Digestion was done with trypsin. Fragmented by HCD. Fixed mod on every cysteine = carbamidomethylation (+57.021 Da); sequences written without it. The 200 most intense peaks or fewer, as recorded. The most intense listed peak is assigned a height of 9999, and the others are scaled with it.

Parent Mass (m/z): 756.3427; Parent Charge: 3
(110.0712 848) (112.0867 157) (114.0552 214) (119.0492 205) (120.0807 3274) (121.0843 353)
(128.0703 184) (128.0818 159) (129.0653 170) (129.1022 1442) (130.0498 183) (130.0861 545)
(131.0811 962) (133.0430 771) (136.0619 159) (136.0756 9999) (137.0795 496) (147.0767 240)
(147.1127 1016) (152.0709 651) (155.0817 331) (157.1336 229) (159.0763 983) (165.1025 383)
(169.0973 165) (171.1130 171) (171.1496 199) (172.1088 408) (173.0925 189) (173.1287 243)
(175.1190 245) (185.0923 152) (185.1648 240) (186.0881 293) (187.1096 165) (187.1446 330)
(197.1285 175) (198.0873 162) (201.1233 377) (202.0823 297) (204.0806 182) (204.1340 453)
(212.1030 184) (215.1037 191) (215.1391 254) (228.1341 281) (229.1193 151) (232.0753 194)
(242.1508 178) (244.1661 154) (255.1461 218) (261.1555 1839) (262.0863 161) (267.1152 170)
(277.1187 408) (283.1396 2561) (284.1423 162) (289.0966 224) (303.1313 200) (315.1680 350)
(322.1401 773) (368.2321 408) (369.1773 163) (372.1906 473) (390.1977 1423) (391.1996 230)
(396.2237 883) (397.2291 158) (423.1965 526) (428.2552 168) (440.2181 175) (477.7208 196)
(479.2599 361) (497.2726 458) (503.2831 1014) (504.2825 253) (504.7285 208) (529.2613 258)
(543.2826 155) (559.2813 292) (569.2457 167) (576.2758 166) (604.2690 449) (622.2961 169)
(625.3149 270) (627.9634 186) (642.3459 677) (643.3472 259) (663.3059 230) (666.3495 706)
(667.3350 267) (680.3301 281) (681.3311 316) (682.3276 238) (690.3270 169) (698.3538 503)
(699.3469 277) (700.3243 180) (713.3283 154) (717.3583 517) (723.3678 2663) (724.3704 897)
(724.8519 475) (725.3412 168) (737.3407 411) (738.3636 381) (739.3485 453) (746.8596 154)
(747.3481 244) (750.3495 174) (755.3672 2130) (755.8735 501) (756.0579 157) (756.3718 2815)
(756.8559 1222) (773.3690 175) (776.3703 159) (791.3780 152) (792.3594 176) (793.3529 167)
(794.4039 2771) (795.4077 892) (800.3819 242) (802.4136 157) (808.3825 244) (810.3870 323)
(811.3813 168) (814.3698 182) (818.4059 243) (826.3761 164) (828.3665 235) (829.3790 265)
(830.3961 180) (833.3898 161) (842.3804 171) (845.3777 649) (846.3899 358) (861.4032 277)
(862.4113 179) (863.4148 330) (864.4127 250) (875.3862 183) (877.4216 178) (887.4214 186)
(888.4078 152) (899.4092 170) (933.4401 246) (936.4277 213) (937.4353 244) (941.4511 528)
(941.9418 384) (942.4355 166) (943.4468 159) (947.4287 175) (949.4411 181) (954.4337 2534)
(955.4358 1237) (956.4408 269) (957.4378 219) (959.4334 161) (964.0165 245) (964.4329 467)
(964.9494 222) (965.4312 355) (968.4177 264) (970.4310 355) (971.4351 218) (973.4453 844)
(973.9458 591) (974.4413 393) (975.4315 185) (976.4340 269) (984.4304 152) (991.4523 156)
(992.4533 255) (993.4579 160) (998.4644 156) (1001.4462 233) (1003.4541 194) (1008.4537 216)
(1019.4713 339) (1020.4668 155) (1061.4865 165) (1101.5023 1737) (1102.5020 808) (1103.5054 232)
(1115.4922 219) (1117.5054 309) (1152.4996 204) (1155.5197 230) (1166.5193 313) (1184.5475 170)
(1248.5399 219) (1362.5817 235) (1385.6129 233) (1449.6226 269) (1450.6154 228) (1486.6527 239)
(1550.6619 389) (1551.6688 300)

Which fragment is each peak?
y1 +K 147.1127
y2 +G 204.1340
y3 +G 261.1555
y3^2 131.0811
y4 +E 390.1977
y5 +L 503.2831
y6 +Y 666.3495
y7 +G 723.3678
y8 +A 794.4039
y9 +C 954.4337
y9^2 477.7208
y10 +F 1101.5023
y11 +M[Oxidation] 1248.5399
y12 +N 1362.5817
y13 +S 1449.6226
y14 +T 1550.6619
y18^2 973.4453
b2 +SA 159.0763
b3 +Y 322.1401
b6 +PGQ 604.2690
b7 +I 717.3583
b8 +T 818.4059
b10 +SN 1019.4713
b11 +M[Oxidation] 1166.5193
y1-18 129.1022
y1-17 130.0861
y2-17 187.1096
y4-18 372.1906
y9-18 936.4277
y11-64 1184.5475
y13-64 1385.6129
y18-18^2 964.4329
b7-18 699.3469
b7-17 700.3243
b9-18 887.4214
b9-17 888.4078
a6 576.2758
AG internal 129.0653
PG internal 155.0817
GQ internal 186.0881
IT-28 internal 187.1446
IT-18 internal 197.1285
SN internal 202.0823
CA-28 internal 204.0806
IT internal 215.1391
CA internal 232.0753
QI internal 242.1508
NM[Oxidation] internal 262.0863
PGQ internal 283.1396
CAG internal 289.0966
TSN internal 303.1313
PGQI internal 396.2237
PGQIT internal 497.2726
Imm-F 120.0807
Imm-C(cam) 133.0430
Imm-Y 136.0756
Imm-F+i 121.0843
Imm-Y+i 137.0795
PGQ internal+i 284.1423
y4+i 391.1996
PGQI internal+i 397.2291
y5+i 504.2825
y7+i 724.3704
y8+i 795.4077
y9-18+i 937.4353
y9+i 955.4358
y9+2i 956.4408
y9+3i 957.4378
y18^2+i 973.9458
y18^2+2i 974.4413
b10+i 1020.4668
y10+i 1102.5020
y10+2i 1103.5054
y13+i 1450.6154
y14+i 1551.6688

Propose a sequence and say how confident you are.
  SAYPGQITSNM[Oxidation]FCAGYLEGGK, firm, 99%